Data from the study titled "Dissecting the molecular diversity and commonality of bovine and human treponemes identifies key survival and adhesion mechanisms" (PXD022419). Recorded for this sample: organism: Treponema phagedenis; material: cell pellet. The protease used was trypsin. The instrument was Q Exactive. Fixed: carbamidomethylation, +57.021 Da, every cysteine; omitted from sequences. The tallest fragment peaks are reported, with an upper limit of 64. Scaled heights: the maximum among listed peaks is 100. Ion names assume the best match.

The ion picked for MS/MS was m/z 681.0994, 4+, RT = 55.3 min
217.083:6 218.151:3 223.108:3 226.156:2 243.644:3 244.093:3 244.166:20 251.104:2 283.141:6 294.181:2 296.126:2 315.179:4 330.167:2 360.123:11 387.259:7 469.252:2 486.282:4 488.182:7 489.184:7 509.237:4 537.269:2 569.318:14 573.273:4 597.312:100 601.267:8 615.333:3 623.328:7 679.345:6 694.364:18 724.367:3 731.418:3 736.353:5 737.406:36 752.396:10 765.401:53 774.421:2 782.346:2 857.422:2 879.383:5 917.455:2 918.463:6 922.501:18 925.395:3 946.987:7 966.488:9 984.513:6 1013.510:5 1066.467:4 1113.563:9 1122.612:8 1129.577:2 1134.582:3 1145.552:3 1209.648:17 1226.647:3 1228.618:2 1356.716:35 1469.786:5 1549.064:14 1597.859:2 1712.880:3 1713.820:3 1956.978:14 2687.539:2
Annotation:
244.17 → y2
615.33 → y5
752.40 → y6
922.50 → y8
1122.61 → y10
1209.65 → y11
1356.72 → y12
1597.86 → y15
1712.88 → y16
1956.98 → y18
315.18 → b3
469.25 → b5
597.31 → b6
694.36 → b7
765.40 → b8
226.16 → y2-H2O
569.32 → a6
737.41 → a8
244.09 → int. DGA
283.14 → int. PGQ
360.12 → int. PM(ox)D
488.18 → int. PM(ox)DGA
509.24 → int. HELE
601.27 → int. PM(ox)DGAI
Suggested sequence: SARPGQPAPM(ox)DGAIFSSLGLHELEPK (confidence 99%)
Modifications: oxidation on M10; Molecular formula: C119H189N33O38S; Calculated monoisotopic mass: 2720.3592 Da; Matched intensity: 70%; Bond coverage: 14 of 25; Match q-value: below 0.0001; Observed mass: 2720.368 Da; Order taken from the database: S1-R3, P4-G5, P9-M10, G12-I14, S17-L18, G19-L20, E22-E24, P25-K26